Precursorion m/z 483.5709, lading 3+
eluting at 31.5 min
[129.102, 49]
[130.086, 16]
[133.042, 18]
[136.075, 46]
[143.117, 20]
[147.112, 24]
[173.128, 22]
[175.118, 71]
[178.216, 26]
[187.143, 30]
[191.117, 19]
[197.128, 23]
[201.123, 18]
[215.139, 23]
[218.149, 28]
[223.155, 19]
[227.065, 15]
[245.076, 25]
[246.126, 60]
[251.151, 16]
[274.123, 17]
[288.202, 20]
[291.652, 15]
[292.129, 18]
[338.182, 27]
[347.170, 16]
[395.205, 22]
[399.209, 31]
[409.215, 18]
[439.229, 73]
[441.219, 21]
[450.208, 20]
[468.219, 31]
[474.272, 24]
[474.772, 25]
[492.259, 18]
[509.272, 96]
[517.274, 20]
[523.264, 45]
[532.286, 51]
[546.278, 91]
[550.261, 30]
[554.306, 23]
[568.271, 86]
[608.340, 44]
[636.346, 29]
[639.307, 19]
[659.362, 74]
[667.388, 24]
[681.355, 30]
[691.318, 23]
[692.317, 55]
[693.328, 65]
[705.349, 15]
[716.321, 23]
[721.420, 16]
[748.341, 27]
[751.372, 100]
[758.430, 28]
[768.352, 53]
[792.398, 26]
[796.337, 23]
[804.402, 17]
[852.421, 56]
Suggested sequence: ISHATEELETYR, 99%
Molecular formula: C62H97N17O23; Error: -2.4 ppm; Share of listed intensity explained: 25%; Backbone bonds with an ion: 8 of 11; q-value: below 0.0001
Peak identities: 136.075 [imm(Y)], 173.128 [a(2)], 175.118 [y(1)], 201.123 [b(2)], 338.182 [b(3)], 409.215 [b(4)], 439.229 [y(3)], 441.219 [b(8)²⁺], 492.259 [b(5)-H2O], 550.261 [y(4)-H2O], 568.271 [y(4)], 639.307 [b(6)], 681.355 [y(5)], 768.352 [b(7)]
Likely interfering peptide: ASHTAPQVLFSHR [z=3] - 399.209 [y(3)], 468.219 [b(5)], 546.278 [y(4)], 659.362 [y(5)], 693.328 [b(7)], 758.430 [y(6)], 792.398 [b(8)]

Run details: The analysed material came from Homo sapiens. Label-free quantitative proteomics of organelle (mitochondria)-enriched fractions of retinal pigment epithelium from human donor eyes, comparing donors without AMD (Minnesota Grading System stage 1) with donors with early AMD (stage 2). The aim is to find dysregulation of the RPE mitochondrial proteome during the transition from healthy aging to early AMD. The sample: material: retinal pigment epithelium, organelle-enriched fraction; clinical group: no AMD (Minnesota Grading System stage 1). Digestion was done with trypsin. Measured on Orbitrap Fusion Lumos.